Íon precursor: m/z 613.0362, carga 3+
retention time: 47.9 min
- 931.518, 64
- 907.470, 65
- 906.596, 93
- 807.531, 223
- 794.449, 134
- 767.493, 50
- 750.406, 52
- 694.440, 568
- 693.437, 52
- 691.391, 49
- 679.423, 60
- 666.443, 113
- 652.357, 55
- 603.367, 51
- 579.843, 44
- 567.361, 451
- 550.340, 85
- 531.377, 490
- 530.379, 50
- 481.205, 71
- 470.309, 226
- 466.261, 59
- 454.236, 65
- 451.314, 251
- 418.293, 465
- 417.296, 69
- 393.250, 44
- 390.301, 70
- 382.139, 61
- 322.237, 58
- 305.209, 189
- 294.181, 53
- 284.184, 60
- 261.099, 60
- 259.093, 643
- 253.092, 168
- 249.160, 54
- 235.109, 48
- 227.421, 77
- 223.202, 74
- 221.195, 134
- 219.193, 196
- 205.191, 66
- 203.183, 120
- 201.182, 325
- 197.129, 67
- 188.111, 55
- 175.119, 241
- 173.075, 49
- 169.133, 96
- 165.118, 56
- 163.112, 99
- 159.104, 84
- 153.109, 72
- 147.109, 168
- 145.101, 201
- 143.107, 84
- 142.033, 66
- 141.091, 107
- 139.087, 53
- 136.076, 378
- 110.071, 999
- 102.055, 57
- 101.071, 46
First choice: (itraq8)-IIYIVHDEVK(itraq8) (99%)
Monoisotopic mass: 1836.0970 Da
Bond coverage: 8 of 9
Protein match: Proteasome subunit alpha type (PSMA3, A0A452EWR7)
Residues: 197-206
Precursor neutral mass: 1836.087 Da
Order taken from the database: E8-V9
Annotated peaks:
451.314 y1 +K(itraq8)
679.423 y3 +EV
794.449 y4 +D
931.518 y5 +H
466.261 y5²⁺
418.293 b1 +(itraq8)-I
531.377 b2 +I
694.440 b3 +Y
807.531 b4 +I
906.596 b5 +V
579.843 b7²⁺ +HD
390.301 a1
666.443 a3
253.092 int HD
481.205 int VHDE
102.055 Imm-E
110.071 Imm-H
136.076 Imm-Y
305.209 cleaved tag

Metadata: organism=Capra hircus. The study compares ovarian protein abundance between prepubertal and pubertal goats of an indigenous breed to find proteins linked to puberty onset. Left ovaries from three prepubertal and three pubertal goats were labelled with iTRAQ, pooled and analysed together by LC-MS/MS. Proteins were subjected to digestion with trypsin. The instrument used was Q Exactive HF.